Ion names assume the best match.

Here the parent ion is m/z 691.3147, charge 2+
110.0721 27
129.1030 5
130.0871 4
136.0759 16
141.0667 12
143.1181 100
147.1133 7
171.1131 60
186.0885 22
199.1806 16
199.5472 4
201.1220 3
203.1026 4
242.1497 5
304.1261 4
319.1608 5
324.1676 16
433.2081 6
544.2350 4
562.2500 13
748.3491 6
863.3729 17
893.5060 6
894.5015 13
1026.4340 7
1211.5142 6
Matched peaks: y(1)+ +K = 147.1133 | y(3)+ +GD = 319.1608 | y(4)+ +N = 433.2081 | y(5)+ +E = 562.2500 | y(7)+ +SV = 748.3491 | y(8)+ +D = 863.3729 | y(9)+ +Y = 1026.4340 | y(11)+ +AN = 1211.5142 | b(2)+ +AV = 171.1131 | b(3)+ +A = 242.1497 | y(1)-H2O+ = 129.1030 | y(1)-NH3+ = 130.0871 | y(5)-H2O+ = 544.2350 | a(2)+ = 143.1181 | int. AN = 186.0885 | Imm-Y = 136.0759
Leading candidate: AVANYDSVENGDK (0.99)
Modifications: none | Precursor mass error: -0.6 ppm | Intensity explained: 73% | Backbone bonds with an ion: 9 of 12 | Source protein: Peroxisomal hydratase-dehydrogenase-epimerase (SMACR_09269, A0A8S8ZHD1)

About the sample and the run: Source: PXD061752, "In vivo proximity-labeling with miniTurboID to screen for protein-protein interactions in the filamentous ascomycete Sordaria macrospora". Origin (species): Sordaria macrospora. Recorded for this sample: material: mycelium, biotin affinity-enriched proteins; medium: Biomalt maize medium. The protease used was trypsin. Instrument: Q Exactive HF. Processing: isotope clusters collapsed and converted to charge 1; other peaks left as measured.